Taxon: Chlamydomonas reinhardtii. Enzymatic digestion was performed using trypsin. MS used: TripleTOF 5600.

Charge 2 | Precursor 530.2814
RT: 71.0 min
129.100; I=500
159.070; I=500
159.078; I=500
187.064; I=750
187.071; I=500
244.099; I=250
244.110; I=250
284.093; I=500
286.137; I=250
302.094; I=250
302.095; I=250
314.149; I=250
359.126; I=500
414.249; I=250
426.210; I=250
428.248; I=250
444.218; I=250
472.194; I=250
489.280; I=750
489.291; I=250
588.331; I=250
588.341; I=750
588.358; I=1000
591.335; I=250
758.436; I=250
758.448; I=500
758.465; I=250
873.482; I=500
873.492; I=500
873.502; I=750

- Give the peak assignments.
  {"159.078": "a(2)", "187.071": "b(2)", "284.093": "b(3)-H2O", "286.137": "internal DGI", "302.095": "b(3)", "359.126": "b(4)", "414.249": "y(3)-H2O", "428.248": "y(8)-H2O^2+", "472.194": "b(5)", "489.280": "y(4)", "588.358": "y(5)", "758.448": "y(7)", "873.482": "y(8)"}

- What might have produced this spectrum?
  #1 DADGIVGWVK: confident

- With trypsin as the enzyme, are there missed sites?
  No.

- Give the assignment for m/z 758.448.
  That's y(7) at m/z 758.448, in other words the last 7 residues (GIVGWVK), charge 1+.

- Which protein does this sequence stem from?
  Protein disulfide-isomerase (PDI, O48949), residues 144 to 153.